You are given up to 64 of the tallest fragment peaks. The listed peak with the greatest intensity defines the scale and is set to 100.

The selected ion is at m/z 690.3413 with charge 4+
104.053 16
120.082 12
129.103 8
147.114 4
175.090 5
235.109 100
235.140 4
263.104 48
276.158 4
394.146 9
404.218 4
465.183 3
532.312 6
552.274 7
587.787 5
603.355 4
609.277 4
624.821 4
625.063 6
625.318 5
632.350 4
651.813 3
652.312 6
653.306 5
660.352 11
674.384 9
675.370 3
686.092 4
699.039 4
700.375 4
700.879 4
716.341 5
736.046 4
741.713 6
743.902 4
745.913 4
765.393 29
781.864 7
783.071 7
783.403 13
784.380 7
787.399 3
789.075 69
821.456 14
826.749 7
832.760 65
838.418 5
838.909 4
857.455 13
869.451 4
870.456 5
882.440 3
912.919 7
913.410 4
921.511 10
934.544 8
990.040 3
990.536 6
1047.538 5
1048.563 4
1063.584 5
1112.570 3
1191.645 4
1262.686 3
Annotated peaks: 147.114 y1 | 276.158 y2 | 404.218 y3 | 532.312 y4 | 603.355 y5 | 674.384 y6 | 821.456 y7 | 934.544 y8 | 1063.584 y9 | 1191.645 y10 | 1262.686 y11 | 700.375 y12++ | 743.902 y13++ | 857.455 y16++ | 921.511 y17++ | 990.040 y18++ | 660.352 y18+++ | 1047.538 y19++ | 741.713 y20+++ | 765.393 y21+++ | 789.075 y22+++ | 832.760 y23+++ | 624.821 y23++++ | 263.104 b2 | 394.146 b3 | 465.183 b4 | 912.919 b17++ | 129.103 y1-H2O | 235.109 a2 | 686.092 prec-NH3++++ | 104.053 M immonium | 120.082 F immonium | 700.879 y12++ iso1 | 990.536 y18++ iso1
Putative IDs:
#1 DFMAAEDHKAGVSHAQEIFAAKQEK (prob. 0.99)
Chemical formula: C120H184N34O39S
Intensity explained: 77%

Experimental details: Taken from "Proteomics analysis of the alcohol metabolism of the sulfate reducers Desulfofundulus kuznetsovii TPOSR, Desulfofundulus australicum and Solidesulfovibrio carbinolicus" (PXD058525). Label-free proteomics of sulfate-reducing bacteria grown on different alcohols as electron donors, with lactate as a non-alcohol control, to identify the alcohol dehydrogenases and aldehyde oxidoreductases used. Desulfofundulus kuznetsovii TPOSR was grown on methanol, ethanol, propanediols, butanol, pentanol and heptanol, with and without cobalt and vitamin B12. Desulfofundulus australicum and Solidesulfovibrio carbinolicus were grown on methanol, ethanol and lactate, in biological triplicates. Sample conditions: material: cells; genotype: wild type; treatment: electron donor: ethanol; dose: 20 mM; medium: sulfate basal medium with cobalt and vitamin B12; time: mid-exponential phase. Digested with trypsin. Mass spectrometer: Orbitrap Exploris 480. Fragmentation method: HCD.